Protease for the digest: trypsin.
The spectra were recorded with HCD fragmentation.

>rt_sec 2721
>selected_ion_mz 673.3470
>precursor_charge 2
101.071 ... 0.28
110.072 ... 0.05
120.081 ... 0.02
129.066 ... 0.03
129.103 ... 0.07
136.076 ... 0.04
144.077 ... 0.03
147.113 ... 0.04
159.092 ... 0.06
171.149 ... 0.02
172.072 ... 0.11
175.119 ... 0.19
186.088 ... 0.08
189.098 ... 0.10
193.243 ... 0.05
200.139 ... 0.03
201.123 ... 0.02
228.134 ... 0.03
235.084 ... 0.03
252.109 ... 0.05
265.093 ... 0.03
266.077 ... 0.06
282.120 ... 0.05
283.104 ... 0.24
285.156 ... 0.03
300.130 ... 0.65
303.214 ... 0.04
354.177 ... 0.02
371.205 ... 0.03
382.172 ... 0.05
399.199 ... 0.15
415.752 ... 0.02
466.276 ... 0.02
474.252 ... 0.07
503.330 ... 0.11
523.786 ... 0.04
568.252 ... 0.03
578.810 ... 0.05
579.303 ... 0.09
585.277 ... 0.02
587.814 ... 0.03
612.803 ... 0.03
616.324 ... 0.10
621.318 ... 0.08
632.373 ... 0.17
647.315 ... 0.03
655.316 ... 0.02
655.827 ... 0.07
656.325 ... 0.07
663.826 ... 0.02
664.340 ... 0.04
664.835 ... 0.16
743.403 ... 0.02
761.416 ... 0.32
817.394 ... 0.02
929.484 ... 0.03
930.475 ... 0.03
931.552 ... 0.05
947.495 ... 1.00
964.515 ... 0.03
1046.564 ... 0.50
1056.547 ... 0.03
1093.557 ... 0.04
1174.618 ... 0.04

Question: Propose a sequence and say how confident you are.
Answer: NGQVWEESLKR
Match confidence: 99%

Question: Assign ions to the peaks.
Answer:
| m/z | ion |
|---|---|
| 175.119 | y1 |
| 303.214 | y2 |
| 503.330 | y4 |
| 632.373 | y5 |
| 761.416 | y6 |
| 947.495 | y7 |
| 474.252 | y7²⁺ |
| 1046.564 | y8 |
| 523.786 | y8²⁺ |
| 1174.618 | y9 |
| 587.814 | y9²⁺ |
| 616.324 | y10²⁺ |
| 172.072 | b2 |
| 300.130 | b3 |
| 399.199 | b4 |
| 585.277 | b5 |
| 743.403 | y6-H2O |
| 929.484 | y7-H2O |
| 930.475 | y7-NH3 |
| 578.810 | y9-H2O²⁺ |
| 579.303 | y9-NH3²⁺ |
| 282.120 | b3-H2O |
| 283.104 | b3-NH3 |
| 382.172 | b4-NH3 |
| 568.252 | b5-NH3 |
| 144.077 | a2 |
| 371.205 | a4 |
| 664.340 | prec-H2O²⁺ |
| 664.835 | prec-NH3²⁺ |
| 186.088 | internal-GQ |
| 200.139 | internal-QV-CO |
| 201.123 | internal-SL |
| 228.134 | internal-QV |
| 285.156 | internal-GQV |
| 101.071 | imm(Q) |
| 159.092 | imm(W) |